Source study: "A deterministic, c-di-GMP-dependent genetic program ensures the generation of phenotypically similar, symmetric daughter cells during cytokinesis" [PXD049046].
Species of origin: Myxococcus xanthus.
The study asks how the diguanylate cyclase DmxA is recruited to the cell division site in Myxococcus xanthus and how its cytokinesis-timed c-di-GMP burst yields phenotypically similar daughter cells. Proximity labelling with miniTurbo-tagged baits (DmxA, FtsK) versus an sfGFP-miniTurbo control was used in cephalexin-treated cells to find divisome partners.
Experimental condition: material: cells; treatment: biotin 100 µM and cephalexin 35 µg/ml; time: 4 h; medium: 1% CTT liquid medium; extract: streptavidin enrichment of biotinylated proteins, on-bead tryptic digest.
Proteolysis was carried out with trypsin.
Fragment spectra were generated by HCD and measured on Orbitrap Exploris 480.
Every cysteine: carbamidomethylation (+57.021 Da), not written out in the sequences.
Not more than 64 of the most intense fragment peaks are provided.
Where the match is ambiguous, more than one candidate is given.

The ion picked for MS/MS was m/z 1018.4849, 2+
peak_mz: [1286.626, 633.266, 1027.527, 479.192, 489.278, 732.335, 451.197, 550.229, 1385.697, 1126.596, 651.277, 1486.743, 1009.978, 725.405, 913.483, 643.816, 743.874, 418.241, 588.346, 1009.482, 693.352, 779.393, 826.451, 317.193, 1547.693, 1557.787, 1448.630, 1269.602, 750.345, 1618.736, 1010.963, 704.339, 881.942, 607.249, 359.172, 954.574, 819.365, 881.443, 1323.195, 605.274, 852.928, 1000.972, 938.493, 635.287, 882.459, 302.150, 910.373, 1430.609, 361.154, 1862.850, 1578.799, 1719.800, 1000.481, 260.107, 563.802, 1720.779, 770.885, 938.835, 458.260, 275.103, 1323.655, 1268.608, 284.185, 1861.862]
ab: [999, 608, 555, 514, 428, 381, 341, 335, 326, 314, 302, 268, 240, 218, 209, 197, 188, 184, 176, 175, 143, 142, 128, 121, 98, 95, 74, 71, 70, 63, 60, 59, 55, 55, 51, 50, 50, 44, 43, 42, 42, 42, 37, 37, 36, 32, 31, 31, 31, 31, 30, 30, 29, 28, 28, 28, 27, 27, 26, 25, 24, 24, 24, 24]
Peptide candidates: {"[Gln->pyro-Glu]-QYGFATVCVNSTHVATAAR": "99%"}
Modifications: cyclisation to pyroglutamate on the N-terminus; Molecular formula: C88H134N26O28S; Calculated monoisotopic mass: 2034.9582 Da; Precursor mass error: -1.4 ppm; Explained intensity: 92%; Source protein: Deoxyribose-phosphate aldolase (deoC, A0A7Y4IIG1); Position in protein: 83-101
Assigned peaks:
260.11  int(VC)
275.10  b2+
317.19  y3+
359.17  int(VCV)
361.15  int(TVC)
418.24  y4+
451.20  a4+
479.19  b4+
489.28  y5+
550.23  b5+
563.80  y11++
588.35  y6+
633.27  b6-H2O+
643.82  y12++
651.28  b6+
693.35  y13++
725.41  y7+
732.34  b7-H2O+
743.87  y14++
750.35  b7+
770.89  y15-NH3++
779.39  y15++
826.45  y8+
852.93  y16++
881.44  y17++
881.94  y17++ isotope
910.37  b8+
913.48  y9+
1009.48  p-H2O++
1009.98  p-NH3++
1027.53  y10+
1126.60  y11+
1268.61  y12-H2O+
1269.60  y12-NH3+
1286.63  y12+
1385.70  y13+
1430.61  b13-H2O+
1448.63  b13+
1486.74  y14+
1547.69  b14+
1557.79  y15+
1618.74  b15+
1861.86  b18+
1862.85  b18+ isotope